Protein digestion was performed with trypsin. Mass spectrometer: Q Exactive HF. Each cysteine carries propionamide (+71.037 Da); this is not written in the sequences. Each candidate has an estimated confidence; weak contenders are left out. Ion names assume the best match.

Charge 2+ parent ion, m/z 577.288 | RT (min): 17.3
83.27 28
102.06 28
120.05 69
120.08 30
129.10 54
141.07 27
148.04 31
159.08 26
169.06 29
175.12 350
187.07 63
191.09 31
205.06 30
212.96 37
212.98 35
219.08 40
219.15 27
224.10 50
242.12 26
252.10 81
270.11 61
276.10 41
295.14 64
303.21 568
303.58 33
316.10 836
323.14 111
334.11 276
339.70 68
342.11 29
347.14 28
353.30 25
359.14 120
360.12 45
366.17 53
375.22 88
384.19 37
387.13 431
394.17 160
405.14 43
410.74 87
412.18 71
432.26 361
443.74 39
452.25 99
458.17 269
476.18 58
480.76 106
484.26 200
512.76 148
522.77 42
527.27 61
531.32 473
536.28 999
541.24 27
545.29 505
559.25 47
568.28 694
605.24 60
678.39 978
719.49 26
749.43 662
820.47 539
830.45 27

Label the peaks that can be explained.
175.12 is y(1) +R, 303.21 is y(2) +K, 432.26 is y(3) +E, 531.32 is y(4) +V, 678.39 is y(5) +F, 339.70 is y(5)++, 749.43 is y(6) +A, 375.22 is y(6)++, 820.47 is y(7) +A, 410.74 is y(7)++, 484.26 is y(8)++ +M[Oxidation], 512.76 is y(9)++ +G, 187.07 is b(2) +EG, 334.11 is b(3) +M[Oxidation], 405.14 is b(4) +A, 476.18 is b(5) +A, 452.25 is y(8)-CH4SO++, 480.76 is y(9)-CH4SO++, 169.06 is b(2)-H2O, 270.11 is b(3)-CH4SO, 316.10 is b(3)-H2O, 387.13 is b(4)-H2O, 412.18 is b(5)-CH4SO, 458.17 is b(5)-H2O, 559.25 is b(6)-CH4SO, 605.24 is b(6)-H2O, 102.06 is a(1), 159.08 is a(2), 545.29 is parent-CH4SO++, 568.28 is parent-H2O++, 191.09 is int M[Oxidation]A-CO, 205.06 is int GM[Oxidation], 219.08 is int M[Oxidation]A, 276.10 is int GM[Oxidation]A, 120.08 is immonium F

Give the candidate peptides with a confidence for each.
EGM[Oxidation]AAFVEKR
Confidence: very high
Other contenders: none

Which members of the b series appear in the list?
b2, b3, b4 and b5.

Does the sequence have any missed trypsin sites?
1; cleavage was missed after K9.